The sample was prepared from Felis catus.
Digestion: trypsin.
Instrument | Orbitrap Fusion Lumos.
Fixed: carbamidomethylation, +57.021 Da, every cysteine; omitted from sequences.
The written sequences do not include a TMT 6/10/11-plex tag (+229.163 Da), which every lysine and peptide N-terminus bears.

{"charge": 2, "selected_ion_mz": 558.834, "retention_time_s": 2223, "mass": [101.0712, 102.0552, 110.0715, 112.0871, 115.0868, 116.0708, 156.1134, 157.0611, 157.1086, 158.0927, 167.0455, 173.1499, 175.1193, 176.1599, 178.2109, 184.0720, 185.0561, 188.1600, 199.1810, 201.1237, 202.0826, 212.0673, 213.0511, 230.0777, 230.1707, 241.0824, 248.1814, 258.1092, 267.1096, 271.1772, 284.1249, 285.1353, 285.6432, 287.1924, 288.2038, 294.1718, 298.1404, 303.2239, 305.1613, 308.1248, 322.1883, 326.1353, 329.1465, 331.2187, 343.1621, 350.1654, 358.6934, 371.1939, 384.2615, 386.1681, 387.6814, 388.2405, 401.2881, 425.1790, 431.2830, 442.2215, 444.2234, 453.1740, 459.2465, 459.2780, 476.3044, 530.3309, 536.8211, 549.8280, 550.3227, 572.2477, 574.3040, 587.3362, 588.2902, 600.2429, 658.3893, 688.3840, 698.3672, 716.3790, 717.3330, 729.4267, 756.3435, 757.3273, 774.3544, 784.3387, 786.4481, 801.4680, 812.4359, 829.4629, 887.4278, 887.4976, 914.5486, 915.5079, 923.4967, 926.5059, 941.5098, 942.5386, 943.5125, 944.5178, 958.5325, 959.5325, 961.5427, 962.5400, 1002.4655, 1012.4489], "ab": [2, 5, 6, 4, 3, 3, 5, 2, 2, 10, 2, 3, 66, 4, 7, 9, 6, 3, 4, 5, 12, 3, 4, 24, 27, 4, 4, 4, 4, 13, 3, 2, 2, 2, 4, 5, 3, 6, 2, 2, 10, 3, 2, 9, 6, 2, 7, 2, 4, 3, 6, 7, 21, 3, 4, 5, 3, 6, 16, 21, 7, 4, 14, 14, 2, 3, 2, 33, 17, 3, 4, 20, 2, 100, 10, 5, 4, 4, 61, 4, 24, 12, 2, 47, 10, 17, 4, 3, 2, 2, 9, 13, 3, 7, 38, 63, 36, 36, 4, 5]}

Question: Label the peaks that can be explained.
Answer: 716.38 = b5, 175.12 = y1, 829.46 = b6, 587.34 = b4, 230.17 = intact tag, 786.45 = y7, 401.29 = y3, 459.28 = b3, 688.38 = a5, 549.83 = precursor-H2O 2+, 942.54 = b7, 271.18 = y2-NH3, 801.47 = a6, 158.09 = y1-NH3, 331.22 = b1, 388.24 = b2, 303.22 = a1, 102.06 = immonium E, 729.43 = y6, 288.20 = y2, 112.09 = immonium R-NH3, 384.26 = y3-NH3, 658.39 = y5, 530.33 = y4, 431.28 = a3, 914.55 = a7, 386.17 = int(GAQE), 157.11 = y1-H2O, 101.07 = immonium Q, 698.37 = b5-H2O, 371.19 = int(QEL), 550.32 = precursor-NH3 2+, 329.15 = int(AQE), 812.44 = b6-NH3

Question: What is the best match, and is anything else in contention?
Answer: TGAQELLR - 0.99